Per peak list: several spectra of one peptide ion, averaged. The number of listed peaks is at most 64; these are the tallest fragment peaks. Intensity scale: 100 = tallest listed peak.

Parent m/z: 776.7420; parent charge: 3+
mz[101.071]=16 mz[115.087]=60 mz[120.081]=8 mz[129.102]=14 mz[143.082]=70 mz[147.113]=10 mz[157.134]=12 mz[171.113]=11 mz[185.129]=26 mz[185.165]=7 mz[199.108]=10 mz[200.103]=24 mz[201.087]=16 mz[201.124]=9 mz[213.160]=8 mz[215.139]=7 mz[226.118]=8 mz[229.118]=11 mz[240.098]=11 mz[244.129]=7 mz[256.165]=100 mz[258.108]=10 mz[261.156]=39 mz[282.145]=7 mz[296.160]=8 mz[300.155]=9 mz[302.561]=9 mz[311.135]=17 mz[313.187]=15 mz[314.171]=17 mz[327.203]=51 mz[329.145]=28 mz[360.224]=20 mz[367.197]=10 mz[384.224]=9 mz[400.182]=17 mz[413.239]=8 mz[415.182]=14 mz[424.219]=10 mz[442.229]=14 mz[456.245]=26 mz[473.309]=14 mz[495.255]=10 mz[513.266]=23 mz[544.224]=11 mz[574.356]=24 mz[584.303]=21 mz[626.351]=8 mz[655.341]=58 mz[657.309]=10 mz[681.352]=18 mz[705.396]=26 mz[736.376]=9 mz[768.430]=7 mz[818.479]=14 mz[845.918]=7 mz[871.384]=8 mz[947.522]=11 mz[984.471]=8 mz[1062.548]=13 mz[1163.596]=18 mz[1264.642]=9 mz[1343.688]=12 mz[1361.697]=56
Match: [Carbamyl]-VLAEQALAQPTTDELMTLVNK, probability 0.99
Mods: carbamylation on the N-terminus; Chemical formula: C100H170N26O35S; Calculated mass: 2327.2043 Da; Explained intensity: 89%; Cleavages seen: 19 of 20; Source protein: Phosphoenolpyruvate-protein phosphotransferase (ptsI, P08839); Position in protein: 547-567; Protein's organism: Escherichia coli; Order not shown by the fragments: A8-Q9
Peaks accounted for:
mz,ion
147.113,y1+
261.156,y2+
360.224,y3+
473.309,y4+
574.356,y5+
705.396,y6+
818.479,y7+
947.522,y8+
1062.548,y9+
1163.596,y10+
1264.642,y11+
1361.697,y12+
681.352,y12++
143.082,b1+
256.165,b2+
327.203,b3+
456.245,b4+
584.303,b5+
655.341,b6+
768.430,b7+
129.102,y1-H2O+
244.129,y2-NH3+
1343.688,y12-H2O+
736.376,y13-H2O++
115.087,a1+
157.134,int(LA-CO)
171.113,int(PT-CO)
185.129,int(LA)
185.165,int(LV-CO)
199.108,int(PT)
200.103,int(QA)
201.087,int(AE)
213.160,int(LV)
215.139,int(TL)
226.118,int(QP)
240.098,int(EQ-H2O)
258.108,int(EQ)
282.145,int(PTT-H2O)
296.160,int(LAE-H2O)
300.155,int(PTT)
311.135,int(AEQ-H2O)
313.187,int(QAL)
314.171,int(LAE)
329.145,int(AEQ)
384.224,int(QALA)
400.182,int(AEQA)
415.182,int(PTTD)
442.229,int(LAEQ)
544.224,int(PTTDE)
657.309,int(PTTDEL)
101.071,immonium Q

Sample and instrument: The sample material stems from Escherichia coli. Frag. method: HCD.